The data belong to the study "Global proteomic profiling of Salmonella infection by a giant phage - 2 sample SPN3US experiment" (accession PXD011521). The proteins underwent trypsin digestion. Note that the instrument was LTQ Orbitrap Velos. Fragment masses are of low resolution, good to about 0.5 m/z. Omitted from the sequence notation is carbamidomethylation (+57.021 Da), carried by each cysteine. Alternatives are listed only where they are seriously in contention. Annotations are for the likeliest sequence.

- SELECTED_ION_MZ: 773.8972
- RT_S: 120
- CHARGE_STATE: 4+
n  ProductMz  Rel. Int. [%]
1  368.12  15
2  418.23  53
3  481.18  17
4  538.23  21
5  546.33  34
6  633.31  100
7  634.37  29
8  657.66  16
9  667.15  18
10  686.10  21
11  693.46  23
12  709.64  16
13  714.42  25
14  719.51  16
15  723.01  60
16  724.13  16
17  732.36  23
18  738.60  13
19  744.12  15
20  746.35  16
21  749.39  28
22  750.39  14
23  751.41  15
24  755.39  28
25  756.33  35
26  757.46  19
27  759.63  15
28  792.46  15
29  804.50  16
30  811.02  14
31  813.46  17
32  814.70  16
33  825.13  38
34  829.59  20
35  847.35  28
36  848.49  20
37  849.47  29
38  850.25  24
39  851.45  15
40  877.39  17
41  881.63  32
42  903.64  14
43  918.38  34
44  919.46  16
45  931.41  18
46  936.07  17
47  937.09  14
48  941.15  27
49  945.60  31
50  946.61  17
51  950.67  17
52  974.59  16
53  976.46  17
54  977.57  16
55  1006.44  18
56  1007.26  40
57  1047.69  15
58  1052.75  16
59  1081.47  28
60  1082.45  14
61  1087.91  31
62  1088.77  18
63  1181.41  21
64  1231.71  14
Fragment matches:
y4 418.23
y5 +Q 546.33
y6 +S 633.31
y7 +V 732.36
y8 +D 847.35
y9 +A 918.38
y10 +Y 1081.47
y15++ 825.13
y16++ +I 881.63
y17++ +Q 945.60
b3 +GYM(+15.99) 368.12
b4 +I 481.18
b5 +G 538.23
b7 +PN 749.39
b9 +GA 877.39
b10 +V 976.46
b14++ 723.01
b19++ 1006.44
b20++ +Y 1087.91
b18-H2O++ 941.15
y6 isotope 634.37
b7 isotope 750.39
y9 isotope 919.46
y10 isotope 1082.45
Hits:
1. GYM(+15.99)IGPNGAVNLQIIVNQLYADVSQGSVR: 99%
Precursor error: -5.3 ppm; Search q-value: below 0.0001; Neutral mass: 3091.560 Da